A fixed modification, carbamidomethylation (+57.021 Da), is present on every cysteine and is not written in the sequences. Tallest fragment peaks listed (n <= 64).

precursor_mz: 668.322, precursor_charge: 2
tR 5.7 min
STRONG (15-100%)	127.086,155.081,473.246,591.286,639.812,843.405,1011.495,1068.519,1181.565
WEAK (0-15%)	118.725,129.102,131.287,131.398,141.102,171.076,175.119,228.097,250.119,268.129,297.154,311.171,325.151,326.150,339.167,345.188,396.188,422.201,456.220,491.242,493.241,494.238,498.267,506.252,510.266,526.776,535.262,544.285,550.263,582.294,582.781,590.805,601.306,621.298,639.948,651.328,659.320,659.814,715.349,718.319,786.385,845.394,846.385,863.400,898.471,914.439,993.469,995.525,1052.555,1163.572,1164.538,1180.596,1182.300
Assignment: GPP(+15.99)GPAGANGAP(+15.99)GQR [75%]
Precursor neutral mass: 1334.629 Da
Identified fragments:
y1 +R 175.119
y4 +P(+15.99)GQ 473.246
y5 +A 544.285
y6 +G 601.306
y7 +N 715.349
y8 +A 786.385
y9 +G 843.405
y10 +A 914.439
y11 +P 1011.495
y11 2+ 506.252
y12 +G 1068.519
y13 +P(+15.99) 1181.565
y13 2+ 591.286
y14 2+ +P 639.812
b2 +GP 155.081
b3 +P(+15.99) 268.129
b4 +G 325.151
b5 +P 422.201
b6 +A 493.241
b7 +G 550.263
b8 +A 621.298
b11 +NGA 863.400
y4-NH3 456.220
y13-NH3 1164.538
b3-H2O 250.119
b9-NH3 718.319
b11-H2O 845.394
a2 127.086
a4 297.154
p-H2O 2+ 659.320
p-NH3 2+ 659.814
internal-P(+15.99)G 171.076
internal-P(+15.99)GPA 339.167
internal-P(+15.99)GPAG 396.188

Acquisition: The sample comes from Rattus norvegicus. Sample details: material: decellularized polycaprolactone fiber reinforced biotube. Cleavage enzyme: trypsin. These are HCD spectra acquired on Orbitrap Fusion.